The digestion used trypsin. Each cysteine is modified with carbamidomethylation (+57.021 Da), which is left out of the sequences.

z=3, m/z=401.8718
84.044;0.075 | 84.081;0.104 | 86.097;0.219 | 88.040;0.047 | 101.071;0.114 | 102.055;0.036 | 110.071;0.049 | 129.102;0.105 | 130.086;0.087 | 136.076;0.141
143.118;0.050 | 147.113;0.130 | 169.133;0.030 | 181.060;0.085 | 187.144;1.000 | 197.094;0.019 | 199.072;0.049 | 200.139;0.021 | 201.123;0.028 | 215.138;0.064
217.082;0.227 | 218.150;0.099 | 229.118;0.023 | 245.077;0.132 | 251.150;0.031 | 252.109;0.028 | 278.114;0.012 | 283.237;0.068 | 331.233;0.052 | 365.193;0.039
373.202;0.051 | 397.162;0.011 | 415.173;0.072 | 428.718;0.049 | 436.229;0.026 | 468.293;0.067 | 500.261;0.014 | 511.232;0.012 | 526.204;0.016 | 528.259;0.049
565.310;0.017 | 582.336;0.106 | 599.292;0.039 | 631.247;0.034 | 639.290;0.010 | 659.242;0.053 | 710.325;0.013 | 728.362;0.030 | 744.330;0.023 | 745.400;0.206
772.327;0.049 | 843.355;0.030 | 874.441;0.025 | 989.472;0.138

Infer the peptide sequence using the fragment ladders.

Precursor at m/z 401.8718 and 3+, hence neutral mass 1202.594 Da.

The y-ion series, read from the C-terminus, with a start of 19.018 (water plus a proton):
y1 147.113: +128.095 = K
y2 218.150: +71.037 = A
y3 331.233: +113.083 = L/I
y4 468.293: +137.060 = H
y5 582.336: +114.043 = N
y6 745.400: +163.064 = Y
y7 874.441: +129.041 = E
y8 989.472: +115.031 = D
From the final y ion to the whole peptide (MH+): 214.13 = tentatively L/I + T, order unknown

So far the sequence reads [gap 214.13]DEYNHLAK, with masses in place of the unread parts. L stands for leucine or isoleucine, which have the same mass.

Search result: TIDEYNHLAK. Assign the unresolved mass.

214.13 Da is TI, whose residues add up to 214.132.
The whole peptide comes to 1202.593 Da, against 1202.594 measured.

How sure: secure
Peak identities: 147.11 -> y1+, 218.15 -> y2+, 331.23 -> y3+, 468.29 -> y4+, 582.34 -> y5+, 745.40 -> y6+, 373.20 -> y6++, 874.44 -> y7+, 989.47 -> y8+, 215.14 -> b2+, 129.10 -> y1-H2O+, 130.09 -> y1-NH3+, 200.14 -> y2-H2O+, 201.12 -> y2-NH3+, 565.31 -> y5-NH3+, 428.72 -> y7-H2O++, 187.14 -> a2+, 217.08 -> DE-CO internal, 229.12 -> ID internal, 245.08 -> DE internal, 251.15 -> HL internal, 252.11 -> NH internal, 278.11 -> YN internal, 365.19 -> NHL internal, 415.17 -> YNH internal, 436.23 -> NHLA internal, 528.26 -> YNHL internal, 84.04 -> Imm-E-H2O, 84.08 -> Imm-K-NH3, 86.10 -> Imm-L/I, 88.04 -> Imm-D, 102.06 -> Imm-E, 110.07 -> Imm-H, 136.08 -> Imm-Y